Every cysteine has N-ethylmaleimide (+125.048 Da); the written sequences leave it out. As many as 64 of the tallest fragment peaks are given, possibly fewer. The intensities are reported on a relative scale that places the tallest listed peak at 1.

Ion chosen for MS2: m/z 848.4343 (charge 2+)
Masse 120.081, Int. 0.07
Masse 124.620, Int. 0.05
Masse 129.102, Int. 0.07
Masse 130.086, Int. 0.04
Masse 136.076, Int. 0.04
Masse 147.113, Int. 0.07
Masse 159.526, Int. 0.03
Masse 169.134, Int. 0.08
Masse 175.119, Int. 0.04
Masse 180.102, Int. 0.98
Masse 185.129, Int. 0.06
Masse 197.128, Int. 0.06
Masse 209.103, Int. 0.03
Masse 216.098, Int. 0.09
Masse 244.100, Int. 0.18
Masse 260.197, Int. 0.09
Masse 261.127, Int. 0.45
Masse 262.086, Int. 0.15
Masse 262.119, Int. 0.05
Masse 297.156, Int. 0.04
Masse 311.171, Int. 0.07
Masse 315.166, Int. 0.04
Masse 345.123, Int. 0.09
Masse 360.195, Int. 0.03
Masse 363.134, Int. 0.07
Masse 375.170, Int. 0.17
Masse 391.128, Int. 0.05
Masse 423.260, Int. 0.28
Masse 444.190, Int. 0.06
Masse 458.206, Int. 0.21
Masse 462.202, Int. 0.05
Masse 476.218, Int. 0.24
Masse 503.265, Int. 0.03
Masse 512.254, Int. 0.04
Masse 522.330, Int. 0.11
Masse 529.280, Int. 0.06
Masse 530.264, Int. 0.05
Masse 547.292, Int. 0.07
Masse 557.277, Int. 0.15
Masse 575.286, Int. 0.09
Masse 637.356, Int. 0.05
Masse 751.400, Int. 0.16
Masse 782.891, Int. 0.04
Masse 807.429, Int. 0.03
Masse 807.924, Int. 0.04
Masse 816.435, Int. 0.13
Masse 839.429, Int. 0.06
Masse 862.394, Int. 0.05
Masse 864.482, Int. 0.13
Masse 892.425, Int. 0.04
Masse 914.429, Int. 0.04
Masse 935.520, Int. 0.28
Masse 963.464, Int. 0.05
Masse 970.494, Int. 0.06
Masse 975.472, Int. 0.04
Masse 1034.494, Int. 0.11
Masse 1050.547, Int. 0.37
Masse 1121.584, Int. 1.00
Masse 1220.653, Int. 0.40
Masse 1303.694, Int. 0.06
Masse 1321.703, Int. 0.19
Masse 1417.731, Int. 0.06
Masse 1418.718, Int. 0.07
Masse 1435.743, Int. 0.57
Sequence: IM[Oxidation]NTVADALNDVYLK - very strong
Elemental formula: C74H122N18O25S
Mass error: -0.5 ppm
Share of listed intensity explained: 73%
Source protein: LD21067p (PAPLA1, Q9VLS7)
Species: Drosophila melanogaster
Observed mass: 1694.854 Da
Marked peaks: 129.102 y1-H2O, 130.086 y1-NH3, 136.076 imm(Y), 147.113 y1, 185.129 AL internal, 197.128 b2-CH4SO, 216.098 NT internal, 260.197 y2, 261.127 b2, 262.086 M[Oxidation]N internal, 297.156 NTV-H2O internal, 311.171 b3-CH4SO, 315.166 NTV internal, 345.123 M[Oxidation]NT-H2O internal, 363.134 M[Oxidation]NT internal, 375.170 b3, 423.260 y3, 458.206 b4-H2O, 462.202 M[Oxidation]NTV internal, 476.218 b4, 522.330 y4, 547.292 a5, 557.277 b5-H2O, 575.286 b5, 637.356 y5, 751.400 y6, 782.891 y14-H2O²⁺, 816.435 parent-CH4SO²⁺, 839.429 parent-H2O²⁺, 864.482 y7, 935.520 y8, 1050.547 y9, 1121.584 y10, 1220.653 y11, 1303.694 y12-H2O, 1321.703 y12, 1417.731 y13-H2O, 1418.718 y13-NH3, 1435.743 y13

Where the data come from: Sample source (organism): Drosophila melanogaster. Conditions of this sample: strain: S2R+; material: cells; genotype: control knockdown (lacZ dsRNA). The peptides result from digestion with trypsin. Instrument used: Q Exactive Plus. Fragmentation used: HCD.